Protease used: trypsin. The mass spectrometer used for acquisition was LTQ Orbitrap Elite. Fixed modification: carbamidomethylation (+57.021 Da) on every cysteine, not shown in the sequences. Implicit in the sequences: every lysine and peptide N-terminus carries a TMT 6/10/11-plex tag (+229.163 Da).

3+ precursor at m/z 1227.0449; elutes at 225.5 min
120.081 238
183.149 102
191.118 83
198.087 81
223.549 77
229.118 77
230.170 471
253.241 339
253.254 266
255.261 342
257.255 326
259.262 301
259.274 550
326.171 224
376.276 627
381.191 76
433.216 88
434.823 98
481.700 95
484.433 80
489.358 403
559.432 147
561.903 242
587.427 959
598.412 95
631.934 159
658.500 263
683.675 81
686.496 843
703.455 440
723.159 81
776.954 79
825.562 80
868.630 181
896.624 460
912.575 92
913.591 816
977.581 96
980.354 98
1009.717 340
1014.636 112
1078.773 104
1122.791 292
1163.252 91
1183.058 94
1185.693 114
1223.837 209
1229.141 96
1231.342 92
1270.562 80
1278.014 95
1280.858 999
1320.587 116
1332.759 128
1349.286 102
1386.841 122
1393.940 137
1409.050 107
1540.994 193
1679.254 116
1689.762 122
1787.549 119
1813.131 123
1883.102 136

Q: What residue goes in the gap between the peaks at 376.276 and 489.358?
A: The step is 113.082; leucine or isoleucine (L/I) has residue mass 113.084 and matches it.

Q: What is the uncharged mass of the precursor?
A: Multiplying (m/z − 1.00728) by 3 gives a neutral mass of 3678.113 Da.

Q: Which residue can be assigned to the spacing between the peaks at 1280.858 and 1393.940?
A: They sit 113.082 apart, and that matches leucine or isoleucine (L/I) (residue mass 113.084).

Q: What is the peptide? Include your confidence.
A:
- KVPLLLTGLFGGFAGACSVFGNTPIDVIK | near certain

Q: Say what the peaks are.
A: 1280.86 b8, 587.43 b1, 686.50 b2, 913.59 y6, 376.28 y1, 230.17 intact tag, 896.62 b4, 703.46 y4, 489.36 y2, 1009.72 b5, 1122.79 b6, 658.50 a2, 561.90 b6^2, 120.08 F immonium, 326.17 int PID, 1223.84 b7, 1540.99 b10, 868.63 a4, 631.93 b8-18^2, 559.43 a1, 1393.94 b9, 1332.76 y10, 1185.69 y9, 1014.64 y7, 229.12 int ID

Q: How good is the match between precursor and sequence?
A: Referenced to the computed m/z of 1227.0470, the error is -1.7 ppm.

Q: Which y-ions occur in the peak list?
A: y1, y2, y4, y6, y7, y9 and y10.